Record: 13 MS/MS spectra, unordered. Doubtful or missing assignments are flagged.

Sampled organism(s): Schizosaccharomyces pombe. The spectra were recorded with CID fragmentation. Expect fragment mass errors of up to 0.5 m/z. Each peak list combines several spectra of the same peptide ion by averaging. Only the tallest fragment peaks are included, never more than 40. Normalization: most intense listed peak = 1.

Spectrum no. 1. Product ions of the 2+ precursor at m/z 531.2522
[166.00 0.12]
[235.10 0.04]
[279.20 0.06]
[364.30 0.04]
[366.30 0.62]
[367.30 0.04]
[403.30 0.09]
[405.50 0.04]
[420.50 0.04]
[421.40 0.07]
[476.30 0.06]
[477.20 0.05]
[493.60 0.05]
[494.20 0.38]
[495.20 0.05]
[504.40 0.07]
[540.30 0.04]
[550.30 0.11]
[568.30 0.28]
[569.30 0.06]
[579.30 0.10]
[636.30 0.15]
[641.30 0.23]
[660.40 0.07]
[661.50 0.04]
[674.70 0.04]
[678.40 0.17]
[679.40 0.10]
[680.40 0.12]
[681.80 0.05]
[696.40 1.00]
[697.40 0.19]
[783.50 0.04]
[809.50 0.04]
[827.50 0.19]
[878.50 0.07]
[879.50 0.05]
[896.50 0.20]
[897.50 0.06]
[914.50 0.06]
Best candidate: VSSFFQSLM(ox)
Match probability: 99%
Peak assignments:
166.00,y1
279.20,y2
366.30,y3
367.30,y3+i
403.30,b4-18
421.40,b4
476.30,y4-18
494.20,y4
495.20,y4+i
540.30,a5
550.30,b5-18
568.30,b5
569.30,b5+i
641.30,y5
678.40,b6-18
696.40,b6
697.40,b6+i
783.50,b7
878.50,b8-18
896.50,b8
897.50,b8+i

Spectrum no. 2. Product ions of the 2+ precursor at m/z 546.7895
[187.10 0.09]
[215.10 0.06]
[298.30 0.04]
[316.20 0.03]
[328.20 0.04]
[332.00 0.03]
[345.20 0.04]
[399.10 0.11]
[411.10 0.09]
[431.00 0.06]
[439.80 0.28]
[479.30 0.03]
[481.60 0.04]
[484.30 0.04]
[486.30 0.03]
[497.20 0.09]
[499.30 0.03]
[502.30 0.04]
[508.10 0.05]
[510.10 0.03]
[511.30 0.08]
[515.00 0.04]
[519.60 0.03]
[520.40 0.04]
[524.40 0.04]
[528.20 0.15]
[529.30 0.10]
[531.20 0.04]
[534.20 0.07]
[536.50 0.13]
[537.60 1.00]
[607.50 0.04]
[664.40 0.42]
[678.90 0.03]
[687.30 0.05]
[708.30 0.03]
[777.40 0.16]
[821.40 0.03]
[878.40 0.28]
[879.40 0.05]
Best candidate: TLTIGQM(ox)QGK
Match probability: 99%
Peak assignments:
187.10,a2 or y2-17
215.10,b2
298.30,b3-18
316.20,b3
439.80,y8(2+)
479.30,y4
486.30,b5
537.60,parent-18(2+)
664.40,y6
777.40,y7
878.40,y8
879.40,y8+i

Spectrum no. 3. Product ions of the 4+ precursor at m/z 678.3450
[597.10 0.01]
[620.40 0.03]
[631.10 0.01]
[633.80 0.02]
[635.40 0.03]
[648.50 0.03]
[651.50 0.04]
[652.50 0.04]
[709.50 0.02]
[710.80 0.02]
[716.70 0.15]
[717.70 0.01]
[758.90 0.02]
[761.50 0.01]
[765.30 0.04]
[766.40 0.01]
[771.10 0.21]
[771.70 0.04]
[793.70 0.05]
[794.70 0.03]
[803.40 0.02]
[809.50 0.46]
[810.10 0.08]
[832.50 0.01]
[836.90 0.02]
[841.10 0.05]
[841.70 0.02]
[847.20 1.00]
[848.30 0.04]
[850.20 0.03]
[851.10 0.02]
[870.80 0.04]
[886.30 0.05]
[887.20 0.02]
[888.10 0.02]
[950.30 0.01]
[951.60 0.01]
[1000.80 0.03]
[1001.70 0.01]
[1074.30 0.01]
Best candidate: TAIDYFTQAIGLDERNHILYSNR
Match probability: 99%
Peak assignments:
635.40,y5-17
651.50,y10(2+)
652.50,y5
716.70,y18(3+)
771.10,y19(3+)
809.50,y20(3+)
847.20,y21(3+)
1000.80,y17(2+)

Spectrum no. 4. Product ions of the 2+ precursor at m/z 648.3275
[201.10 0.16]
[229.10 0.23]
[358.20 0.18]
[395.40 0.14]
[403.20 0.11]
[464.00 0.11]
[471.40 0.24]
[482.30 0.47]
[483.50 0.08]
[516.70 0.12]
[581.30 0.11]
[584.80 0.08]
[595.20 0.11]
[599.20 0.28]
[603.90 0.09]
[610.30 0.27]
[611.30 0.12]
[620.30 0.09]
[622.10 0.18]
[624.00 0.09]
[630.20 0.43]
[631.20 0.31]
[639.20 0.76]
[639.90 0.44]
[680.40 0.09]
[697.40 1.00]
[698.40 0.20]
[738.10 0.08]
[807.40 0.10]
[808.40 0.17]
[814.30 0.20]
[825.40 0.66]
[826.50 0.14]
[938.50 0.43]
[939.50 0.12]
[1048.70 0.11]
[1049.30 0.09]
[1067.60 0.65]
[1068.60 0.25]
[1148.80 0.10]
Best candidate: VEELQSQSFTK
Match probability: 99%
Peak assignments:
201.10,a2
229.10,b2
358.20,b3
471.40,b4
482.30,y4
581.30,b5-18
599.20,b5 or y10(2+)
610.30,y5
611.30,y5+i
639.20,parent-18(2+)
680.40,y6-17
697.40,y6
698.40,y6+i
807.40,y7-18
808.40,y7-17
814.30,b7
825.40,y7
826.50,y7+i
938.50,y8
939.50,y8+i
1067.60,y9
1068.60,y9+i

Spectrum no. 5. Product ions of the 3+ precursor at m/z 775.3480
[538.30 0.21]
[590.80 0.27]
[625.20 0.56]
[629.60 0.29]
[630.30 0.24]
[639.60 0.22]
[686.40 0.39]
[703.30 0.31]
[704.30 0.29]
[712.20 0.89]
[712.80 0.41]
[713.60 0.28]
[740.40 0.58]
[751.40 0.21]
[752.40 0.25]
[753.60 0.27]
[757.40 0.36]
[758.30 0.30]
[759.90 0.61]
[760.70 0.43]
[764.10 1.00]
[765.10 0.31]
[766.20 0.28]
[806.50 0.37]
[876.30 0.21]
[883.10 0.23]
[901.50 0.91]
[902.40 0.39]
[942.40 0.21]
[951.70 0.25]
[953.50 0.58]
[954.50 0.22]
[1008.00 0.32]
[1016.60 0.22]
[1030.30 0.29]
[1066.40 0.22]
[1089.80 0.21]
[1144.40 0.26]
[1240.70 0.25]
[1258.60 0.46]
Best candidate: YHYGWVFLNNEEFSDEFK
Match probability: 99%
Peak assignments:
538.30,y4
590.80,b9(2+)
625.20,y5
686.40,y11(2+)
712.20,b11(2+)
759.90,y12(2+)
806.50,b6
901.50,y7
902.40,y7+i
942.40,b15-18(2+)
951.70,b15(2+)
953.50,b7
954.50,b7+i
1030.30,y8
1066.40,b8
1089.80,b17(2+)
1144.40,y9
1258.60,y10

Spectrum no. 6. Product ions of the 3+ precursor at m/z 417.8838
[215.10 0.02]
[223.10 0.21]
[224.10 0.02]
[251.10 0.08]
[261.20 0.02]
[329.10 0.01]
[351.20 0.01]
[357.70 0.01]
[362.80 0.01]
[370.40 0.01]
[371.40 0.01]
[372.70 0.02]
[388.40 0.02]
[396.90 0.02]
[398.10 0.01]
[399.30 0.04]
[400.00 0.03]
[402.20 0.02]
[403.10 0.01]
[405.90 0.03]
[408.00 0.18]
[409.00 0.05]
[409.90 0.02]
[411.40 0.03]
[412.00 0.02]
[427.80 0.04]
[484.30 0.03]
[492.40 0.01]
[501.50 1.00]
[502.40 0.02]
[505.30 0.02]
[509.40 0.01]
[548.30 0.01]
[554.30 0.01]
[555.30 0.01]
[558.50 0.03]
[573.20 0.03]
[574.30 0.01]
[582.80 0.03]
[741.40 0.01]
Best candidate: SYFLQESLHK
Match probability: 99%
Peak assignments:
223.10,a2
251.10,b2
412.00,parent-18(3+)
427.80,y7(2+)
484.30,y4
501.50,y8(2+)
582.80,y9(2+)

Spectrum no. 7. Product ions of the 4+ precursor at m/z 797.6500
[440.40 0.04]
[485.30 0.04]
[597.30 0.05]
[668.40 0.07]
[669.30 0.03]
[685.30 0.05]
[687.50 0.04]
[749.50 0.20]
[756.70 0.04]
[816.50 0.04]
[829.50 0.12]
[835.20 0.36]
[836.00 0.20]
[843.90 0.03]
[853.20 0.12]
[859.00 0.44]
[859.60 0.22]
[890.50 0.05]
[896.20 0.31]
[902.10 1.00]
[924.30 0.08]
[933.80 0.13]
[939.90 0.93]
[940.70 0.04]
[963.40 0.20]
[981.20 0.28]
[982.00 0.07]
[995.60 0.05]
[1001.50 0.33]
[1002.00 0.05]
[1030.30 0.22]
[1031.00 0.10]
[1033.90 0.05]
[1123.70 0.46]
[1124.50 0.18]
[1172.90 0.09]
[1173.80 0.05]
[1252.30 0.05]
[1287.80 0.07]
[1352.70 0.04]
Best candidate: VSNALEAGTVWVNC(cam)YNLLHHQIPFGGYK
Match probability: 99%
Peak assignments:
485.30,b5
597.30,b6-17
685.30,b7
687.50,y17(3+)
749.50,y18(3+)
835.20,y21(3+)
843.90,y14(2+)
859.00,y22(3+)
902.10,y23(3+)
924.30,y15(2+)
933.80,y24-18(3+) or y24-17(3+)
939.90,y24(3+)
963.40,y25(3+)
981.20,y16(2+)
1001.50,y26(3+)
1031.00,y17(2+)
1123.70,y18(2+)
1172.90,y19(2+)
1287.80,y22(2+)

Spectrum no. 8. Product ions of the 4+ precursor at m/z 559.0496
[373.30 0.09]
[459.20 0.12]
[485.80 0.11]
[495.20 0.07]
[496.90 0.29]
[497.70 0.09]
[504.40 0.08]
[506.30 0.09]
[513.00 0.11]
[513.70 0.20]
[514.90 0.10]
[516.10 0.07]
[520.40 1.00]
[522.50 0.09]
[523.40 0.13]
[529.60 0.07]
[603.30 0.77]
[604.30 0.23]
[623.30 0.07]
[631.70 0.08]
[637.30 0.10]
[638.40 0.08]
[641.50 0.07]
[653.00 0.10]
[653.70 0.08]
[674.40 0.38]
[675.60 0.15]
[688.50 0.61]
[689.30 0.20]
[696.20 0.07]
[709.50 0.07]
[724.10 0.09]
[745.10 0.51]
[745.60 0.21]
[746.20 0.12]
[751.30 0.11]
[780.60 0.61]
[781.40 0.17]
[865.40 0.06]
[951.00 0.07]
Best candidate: YFNFHAIQVIAAIAAGNGVEK
Match probability: 90%
Peak assignments:
373.30,y8(2+)
603.30,y6
604.30,y6+i
653.00,b11(2+)
674.40,y7
675.60,y7+i
688.50,b12(2+)
709.50,b5
745.10,b13(2+)
780.60,b14(2+)
865.40,a7

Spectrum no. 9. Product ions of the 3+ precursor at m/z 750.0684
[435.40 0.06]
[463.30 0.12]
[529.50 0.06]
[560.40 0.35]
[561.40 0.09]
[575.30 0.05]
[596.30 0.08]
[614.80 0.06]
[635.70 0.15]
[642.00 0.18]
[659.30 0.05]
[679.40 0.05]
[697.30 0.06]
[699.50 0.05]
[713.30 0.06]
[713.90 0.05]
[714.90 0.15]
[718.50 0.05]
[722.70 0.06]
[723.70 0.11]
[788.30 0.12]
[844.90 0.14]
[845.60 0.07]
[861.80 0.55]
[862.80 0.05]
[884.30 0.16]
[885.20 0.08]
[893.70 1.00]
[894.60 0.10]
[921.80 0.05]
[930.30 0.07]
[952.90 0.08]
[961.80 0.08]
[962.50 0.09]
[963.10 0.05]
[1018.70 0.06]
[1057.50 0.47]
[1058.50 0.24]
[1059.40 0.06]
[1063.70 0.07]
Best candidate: VLIHPVVGM(ox)TKPGDIDHFTR
Match probability: 99%
Peak assignments:
463.30,b4
560.40,b5
561.40,b5+i
596.30,b11(2+) or y16(3+)
642.00,y17(3+)
659.30,b6
788.30,y6
844.90,y15(2+) or b16(2+)
893.70,y16(2+)
962.50,b9
1018.70,y18(2+)
1057.50,y9
1058.50,y9+i
1063.70,b10

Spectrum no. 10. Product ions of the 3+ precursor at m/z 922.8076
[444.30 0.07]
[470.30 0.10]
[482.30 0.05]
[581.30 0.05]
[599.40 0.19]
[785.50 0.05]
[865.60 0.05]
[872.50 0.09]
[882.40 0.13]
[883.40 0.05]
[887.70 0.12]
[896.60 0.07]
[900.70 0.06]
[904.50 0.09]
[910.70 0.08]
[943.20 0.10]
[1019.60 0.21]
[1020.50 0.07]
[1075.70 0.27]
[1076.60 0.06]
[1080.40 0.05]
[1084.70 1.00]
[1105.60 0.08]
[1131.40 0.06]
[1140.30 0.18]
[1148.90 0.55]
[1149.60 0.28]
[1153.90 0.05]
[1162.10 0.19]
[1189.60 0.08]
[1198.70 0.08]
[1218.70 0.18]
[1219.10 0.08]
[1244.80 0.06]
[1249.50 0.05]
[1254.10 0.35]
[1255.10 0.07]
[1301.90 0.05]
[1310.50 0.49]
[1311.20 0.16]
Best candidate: VSALVEPSVDQDYNTEFSDLILAIK
Match probability: 90%
Peak assignments:
444.30,y4
470.30,b5
581.30,b6-18
599.40,b6
785.50,y7
872.50,y8
882.40,b9
883.40,b9+i
943.20,y16(2+)
1019.60,y9
1020.50,y9+i
1075.70,y19-18(2+)
1084.70,y19(2+)
1105.60,b20(2+)
1140.30,y20-18(2+)
1148.90,y10 or y20(2+)
1162.10,b21(2+)
1189.60,y21-18(2+)
1198.70,y21(2+)
1218.70,b22(2+)
1249.50,y11
1254.10,b23(2+)
1310.50,b24(2+)

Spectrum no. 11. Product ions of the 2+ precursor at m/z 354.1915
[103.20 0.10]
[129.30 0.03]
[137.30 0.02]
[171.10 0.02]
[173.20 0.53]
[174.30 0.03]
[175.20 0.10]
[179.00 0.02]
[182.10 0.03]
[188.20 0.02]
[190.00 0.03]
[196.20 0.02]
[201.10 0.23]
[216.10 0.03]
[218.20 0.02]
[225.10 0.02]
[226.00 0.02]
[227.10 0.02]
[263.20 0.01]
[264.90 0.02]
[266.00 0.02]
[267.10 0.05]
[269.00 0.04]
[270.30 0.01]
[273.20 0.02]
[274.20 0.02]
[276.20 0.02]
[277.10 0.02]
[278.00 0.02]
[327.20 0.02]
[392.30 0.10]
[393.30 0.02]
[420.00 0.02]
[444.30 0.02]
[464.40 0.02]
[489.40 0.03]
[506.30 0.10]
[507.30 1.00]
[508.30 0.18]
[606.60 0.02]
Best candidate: TVAM(ox)AAK
Match probability: 80%
Peak assignments:
173.20,a2
201.10,b2
507.30,y5
508.30,y5+i

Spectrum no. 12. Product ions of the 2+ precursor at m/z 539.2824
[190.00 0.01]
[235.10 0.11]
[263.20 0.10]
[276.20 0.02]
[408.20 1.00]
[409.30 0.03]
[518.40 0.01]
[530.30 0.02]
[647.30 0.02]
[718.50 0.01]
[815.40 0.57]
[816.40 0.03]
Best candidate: YVPAEIETR
Match probability: 99%
Peak assignments:
235.10,a2
263.20,b2
276.20,y2
408.20,y7(2+)
530.30,parent-18(2+)
647.30,y5
815.40,y7
816.40,y7+i

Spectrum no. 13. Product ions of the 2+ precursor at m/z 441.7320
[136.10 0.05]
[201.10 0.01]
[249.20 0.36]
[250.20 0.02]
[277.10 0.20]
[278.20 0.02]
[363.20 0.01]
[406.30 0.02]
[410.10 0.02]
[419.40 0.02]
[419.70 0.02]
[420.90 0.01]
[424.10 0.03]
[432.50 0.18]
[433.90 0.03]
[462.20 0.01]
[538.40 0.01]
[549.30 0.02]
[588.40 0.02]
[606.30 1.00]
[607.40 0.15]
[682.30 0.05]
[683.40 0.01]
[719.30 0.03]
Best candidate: YLGSVSEK
Match probability: 99%
Peak assignments:
249.20,a2
277.10,b2
363.20,y3
432.50,parent-18(2+)
606.30,y6
607.40,y6+i